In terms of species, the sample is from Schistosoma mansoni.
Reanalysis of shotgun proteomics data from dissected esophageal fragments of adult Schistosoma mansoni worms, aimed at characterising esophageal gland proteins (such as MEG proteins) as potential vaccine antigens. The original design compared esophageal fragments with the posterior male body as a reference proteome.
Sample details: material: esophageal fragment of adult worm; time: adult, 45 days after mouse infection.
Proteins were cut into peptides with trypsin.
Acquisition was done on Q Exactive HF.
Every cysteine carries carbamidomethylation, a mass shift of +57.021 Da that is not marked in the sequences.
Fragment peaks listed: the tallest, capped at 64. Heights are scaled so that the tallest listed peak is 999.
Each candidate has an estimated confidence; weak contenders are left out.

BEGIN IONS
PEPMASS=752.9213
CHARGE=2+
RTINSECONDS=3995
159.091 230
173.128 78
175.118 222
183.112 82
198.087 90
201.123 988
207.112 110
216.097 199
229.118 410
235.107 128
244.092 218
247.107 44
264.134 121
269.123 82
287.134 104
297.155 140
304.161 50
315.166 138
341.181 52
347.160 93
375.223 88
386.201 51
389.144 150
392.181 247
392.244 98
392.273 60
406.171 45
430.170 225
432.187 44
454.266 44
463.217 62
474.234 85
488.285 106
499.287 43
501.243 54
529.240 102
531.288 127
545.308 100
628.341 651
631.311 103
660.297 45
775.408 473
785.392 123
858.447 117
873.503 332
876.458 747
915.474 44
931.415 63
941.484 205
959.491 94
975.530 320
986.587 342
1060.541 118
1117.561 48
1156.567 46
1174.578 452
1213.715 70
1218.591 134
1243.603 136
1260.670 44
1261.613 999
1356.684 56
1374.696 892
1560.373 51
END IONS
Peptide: QYNILGTNLILDK (fairly confident)
Mods: none | Calculated monoisotopic mass: 1503.8297 Da | Backbone bonds with an ion: 5 of 12 | Taxon: Schistosoma mansoni | Observed mass: 1503.828 Da | Order not shown by the fragments: Q1-Y2, G6-I10, L11-K13
Peak labels: [(375.223, "y3"), (873.503, "y8"), (986.587, "y9"), (1213.715, "y11"), (406.171, "b3"), (389.144, "b3-NH3"), (501.243, "b4-H2O"), (264.134, "a2")]